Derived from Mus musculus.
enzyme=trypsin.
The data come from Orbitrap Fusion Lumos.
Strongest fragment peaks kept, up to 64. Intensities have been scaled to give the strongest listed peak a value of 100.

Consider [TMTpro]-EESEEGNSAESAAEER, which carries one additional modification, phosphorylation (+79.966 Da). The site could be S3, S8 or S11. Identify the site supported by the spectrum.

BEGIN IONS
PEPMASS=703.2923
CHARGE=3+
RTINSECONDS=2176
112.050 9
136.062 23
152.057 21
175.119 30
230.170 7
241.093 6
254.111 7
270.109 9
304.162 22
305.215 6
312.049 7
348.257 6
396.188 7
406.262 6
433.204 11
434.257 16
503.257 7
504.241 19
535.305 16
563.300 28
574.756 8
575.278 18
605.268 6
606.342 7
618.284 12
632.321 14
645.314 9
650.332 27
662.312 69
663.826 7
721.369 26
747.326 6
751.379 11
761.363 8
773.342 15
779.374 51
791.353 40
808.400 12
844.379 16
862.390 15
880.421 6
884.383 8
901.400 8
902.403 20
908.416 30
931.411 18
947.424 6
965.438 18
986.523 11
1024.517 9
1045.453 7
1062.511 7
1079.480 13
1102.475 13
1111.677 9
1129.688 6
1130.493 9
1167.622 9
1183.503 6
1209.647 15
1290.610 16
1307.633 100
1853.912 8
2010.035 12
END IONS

S8 carries the modification: [TMTpro]-EESEEGNS[Phospho]AESAAEER. y6 at 662.312, y7 at 791.353 and y8 at 862.390 can be explained by S8 but not by S11. S8 fits b3 at 650.332, b4 at 779.374 and b5 at 908.416; the alternative, S3, fails to.

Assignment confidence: firm
Fragment ions:
m/z 175.119: y1
m/z 304.162: y2
m/z 433.204: y3
m/z 504.241: y4
m/z 575.278: y5
m/z 662.312: y6
m/z 791.353: y7
m/z 862.390: y8
m/z 434.257: b1
m/z 563.300: b2
m/z 650.332: b3
m/z 779.374: b4
m/z 908.416: b5
m/z 965.438: b6
m/z 1079.480: b7
m/z 773.342: y7-H2O
m/z 844.379: y8-H2O
m/z 931.411: y9-H3PO4
m/z 1045.453: y10-H3PO4
m/z 1102.475: y11-H3PO4
m/z 632.321: b3-H2O
m/z 761.363: b4-H2O
m/z 947.424: b6-H2O
m/z 406.262: a1
m/z 535.305: a2
m/z 751.379: a4
m/z 880.421: a5
m/z 305.215: tag ion